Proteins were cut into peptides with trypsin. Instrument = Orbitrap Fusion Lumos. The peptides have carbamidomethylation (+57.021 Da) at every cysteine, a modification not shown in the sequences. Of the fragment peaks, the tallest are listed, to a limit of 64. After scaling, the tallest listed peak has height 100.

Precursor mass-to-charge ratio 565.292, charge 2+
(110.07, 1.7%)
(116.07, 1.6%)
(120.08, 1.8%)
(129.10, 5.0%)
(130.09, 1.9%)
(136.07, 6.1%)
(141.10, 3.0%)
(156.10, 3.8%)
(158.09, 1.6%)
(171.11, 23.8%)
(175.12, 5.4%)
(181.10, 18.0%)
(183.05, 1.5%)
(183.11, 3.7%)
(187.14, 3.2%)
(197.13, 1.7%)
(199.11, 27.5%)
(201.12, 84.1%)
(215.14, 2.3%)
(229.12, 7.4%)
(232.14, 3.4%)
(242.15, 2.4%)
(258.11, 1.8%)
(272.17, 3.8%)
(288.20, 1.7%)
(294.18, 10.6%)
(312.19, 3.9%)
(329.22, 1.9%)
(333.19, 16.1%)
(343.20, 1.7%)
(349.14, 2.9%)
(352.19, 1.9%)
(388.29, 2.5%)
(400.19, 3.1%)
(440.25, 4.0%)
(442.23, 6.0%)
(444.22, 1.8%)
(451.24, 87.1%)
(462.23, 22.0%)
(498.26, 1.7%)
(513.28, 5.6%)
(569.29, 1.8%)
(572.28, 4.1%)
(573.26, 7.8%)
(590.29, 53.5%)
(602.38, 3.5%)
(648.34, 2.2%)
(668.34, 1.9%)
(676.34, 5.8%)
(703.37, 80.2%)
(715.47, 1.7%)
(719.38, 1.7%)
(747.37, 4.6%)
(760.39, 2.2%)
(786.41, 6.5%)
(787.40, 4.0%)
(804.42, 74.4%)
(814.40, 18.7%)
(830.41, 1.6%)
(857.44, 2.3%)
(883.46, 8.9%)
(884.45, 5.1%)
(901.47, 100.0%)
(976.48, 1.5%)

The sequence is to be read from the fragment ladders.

The precursor's neutral mass is 1128.569 Da, given m/z 565.292 and charge 2+.

Beginning at water plus a proton (19.018), read the y ions from the C-terminus:
y1 175.12: +156.10 = R
y2 232.14: +57.02 = G
y3 333.19: +101.05 = T
y4 462.23: +129.04 = E
y5 590.29: +128.06 = Q
y6 703.37: +113.08 = L/I
y7 804.42: +101.05 = T
y8 901.47: +97.05 = P
The whole peptide (MH+) lies 228.11 above the last y ion, matching a gap consistent with D + L/I, or E + V, or M + P

So far the sequence reads <gap 228.11>PTLQETGR, with masses in place of the unread parts. I and L are not distinguished.

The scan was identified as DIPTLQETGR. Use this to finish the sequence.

- DI: calculated 228.111, observed 228.11
Whole peptide: calculated 1128.578 Da, measured 1128.569.

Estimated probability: 0.99
Marked peaks: y1 (175.12), y2 (232.14), y3 (333.19), y4 (462.23), y5 (590.29), y6 (703.37), y6 2+ (352.19), y7 (804.42), y8 (901.47), y8 2+ (451.24), b2 (229.12), y1-NH3 (158.09), y4-H2O (444.22), y5-H2O (572.28), y5-NH3 (573.26), y7-H2O (786.41), y7-NH3 (787.40), y8-H2O (883.46), y8-NH3 (884.45), y8-H2O 2+ (442.23), a2 (201.12), int. PT-CO (171.11), int. PT-H2O (181.10), int. TL-CO (187.14), int. TL-H2O (197.13), int. PT (199.11), int. TL (215.14), int. LQ (242.15), int. QE (258.11), int. IPT-H2O (294.18), int. IPT (312.19), int. TLQ (343.20), int. PTLQ (440.25), int. PTLQE (569.29)
Further peaks fit a co-eluting peptide: RNELYATQIVDKLK, 3+, precursor 564.32. Ions: y3 (388.29), b3 (400.19), b4 (513.28), y5 (602.38), b5 (676.34), y6 (715.47), b6 (747.37), b8 (976.48)